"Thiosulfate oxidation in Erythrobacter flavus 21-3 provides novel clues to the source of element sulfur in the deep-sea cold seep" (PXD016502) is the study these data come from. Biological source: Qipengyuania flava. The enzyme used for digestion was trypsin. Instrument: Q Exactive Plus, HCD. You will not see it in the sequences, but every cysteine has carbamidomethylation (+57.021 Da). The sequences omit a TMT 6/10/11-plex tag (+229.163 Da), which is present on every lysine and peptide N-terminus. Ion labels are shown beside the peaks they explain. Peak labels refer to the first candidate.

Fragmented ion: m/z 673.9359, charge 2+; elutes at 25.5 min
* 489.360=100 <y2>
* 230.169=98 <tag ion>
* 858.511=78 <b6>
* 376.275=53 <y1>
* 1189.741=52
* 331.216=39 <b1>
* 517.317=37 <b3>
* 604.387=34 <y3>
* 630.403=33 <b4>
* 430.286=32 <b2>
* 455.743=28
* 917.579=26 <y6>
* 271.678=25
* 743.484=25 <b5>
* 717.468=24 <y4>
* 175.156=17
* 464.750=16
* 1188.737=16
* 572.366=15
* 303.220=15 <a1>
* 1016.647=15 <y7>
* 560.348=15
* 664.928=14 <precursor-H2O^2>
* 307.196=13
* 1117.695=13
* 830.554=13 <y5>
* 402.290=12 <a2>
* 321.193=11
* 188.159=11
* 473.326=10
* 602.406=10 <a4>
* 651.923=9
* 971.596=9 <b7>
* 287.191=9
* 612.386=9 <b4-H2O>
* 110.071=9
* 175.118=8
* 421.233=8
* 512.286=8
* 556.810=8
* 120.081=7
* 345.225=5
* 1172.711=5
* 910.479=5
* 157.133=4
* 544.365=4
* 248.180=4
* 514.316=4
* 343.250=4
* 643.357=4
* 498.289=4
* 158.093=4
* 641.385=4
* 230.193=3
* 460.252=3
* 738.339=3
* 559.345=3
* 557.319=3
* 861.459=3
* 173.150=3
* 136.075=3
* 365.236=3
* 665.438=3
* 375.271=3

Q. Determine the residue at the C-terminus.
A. The residue is lysine (K).

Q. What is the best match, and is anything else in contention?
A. TVSLIDLK
Chance of being right: 0.99